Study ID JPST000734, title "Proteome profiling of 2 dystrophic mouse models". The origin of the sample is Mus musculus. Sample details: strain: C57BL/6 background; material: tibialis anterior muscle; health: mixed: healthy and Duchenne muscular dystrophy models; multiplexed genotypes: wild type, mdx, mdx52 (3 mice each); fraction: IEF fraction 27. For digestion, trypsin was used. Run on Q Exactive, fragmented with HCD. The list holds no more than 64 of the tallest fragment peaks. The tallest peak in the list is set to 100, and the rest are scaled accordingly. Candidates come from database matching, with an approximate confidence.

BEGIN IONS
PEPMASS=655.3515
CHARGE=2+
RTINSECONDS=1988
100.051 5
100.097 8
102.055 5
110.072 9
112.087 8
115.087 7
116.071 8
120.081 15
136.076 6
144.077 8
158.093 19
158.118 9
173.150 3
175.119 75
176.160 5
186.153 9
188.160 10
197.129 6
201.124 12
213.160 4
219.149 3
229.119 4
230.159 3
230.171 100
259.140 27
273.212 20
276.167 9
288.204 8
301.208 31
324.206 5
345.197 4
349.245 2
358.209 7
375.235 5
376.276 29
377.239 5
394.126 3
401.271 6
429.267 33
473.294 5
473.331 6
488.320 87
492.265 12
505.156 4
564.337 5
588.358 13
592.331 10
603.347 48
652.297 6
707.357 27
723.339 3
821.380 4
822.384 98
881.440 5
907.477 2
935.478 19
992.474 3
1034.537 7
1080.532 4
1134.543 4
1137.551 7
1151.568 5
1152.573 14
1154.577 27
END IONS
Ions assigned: y1 +R at 175.119; y2 +T at 276.167; y3 +V at 375.235; y4 +I at 488.320; y5 +D at 603.347; y7 +YD at 881.440; b1 +[TMT6plex]-A at 301.208; b2 +Q at 429.267; b3 +Y at 592.331; b4 +D at 707.357; b5 +D at 822.384; b7 +IV at 1034.537; y1-NH3 at 158.093; y2-NH3 at 259.140; y3-NH3 at 358.209; y8-NH3 at 992.474; a1 at 273.212; a2 at 401.271; a3 at 564.337; int VT at 201.124; int IV at 213.160; int DI at 229.119; int YDD at 394.126; Imm-R-NH3 at 112.087; Imm-Y at 136.076; cleaved tag at 230.171
Call: [TMT6plex]-AQYDDIVTR - almost certain
Modified residues: a TMT 6/10/11-plex tag on the N-terminus
Calculated monoisotopic mass: 1308.6877 Da
Error: +0.6 ppm
Stretches of unproven order: none